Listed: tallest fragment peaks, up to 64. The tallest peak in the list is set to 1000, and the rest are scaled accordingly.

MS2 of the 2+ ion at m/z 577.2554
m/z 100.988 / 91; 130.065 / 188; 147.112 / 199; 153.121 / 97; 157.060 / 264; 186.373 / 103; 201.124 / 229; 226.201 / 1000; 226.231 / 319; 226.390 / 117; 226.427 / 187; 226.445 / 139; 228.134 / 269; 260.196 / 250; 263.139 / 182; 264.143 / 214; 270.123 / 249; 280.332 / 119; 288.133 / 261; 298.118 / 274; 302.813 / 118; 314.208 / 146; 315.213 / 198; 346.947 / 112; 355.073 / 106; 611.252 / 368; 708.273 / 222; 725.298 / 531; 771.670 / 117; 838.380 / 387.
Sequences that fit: {"EWLNSC[Methylthio]DLK": "99%"}
PTMs: methylthio (MMTS) blocking on C6
Monoisotopic mass: 1152.4944 Da
Share of listed intensity explained: 35%
Bonds covered: 5 of 8
Taxon: Homo sapiens
Order taken from the database: E1-W2, S5-D7
Explained peaks:
147.112 y(1)
260.196 y(2)
288.133 a(2)
298.118 b(2)-H2O
611.252 y(5)
708.273 y(6)-NH3
725.298 y(6)
838.380 y(7)

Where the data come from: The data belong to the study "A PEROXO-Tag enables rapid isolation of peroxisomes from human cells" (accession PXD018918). Sample: Homo sapiens. Sample details: strain: HEK293T; material: whole-cell lysate; extract: none (whole-cell digest); pool: Control-PEROXO and HA-PEROXO cells combined, high pH fractionated. Peptides were generated by digestion with trypsin. The experiment used Q Exactive HF-X as its mass spectrometer.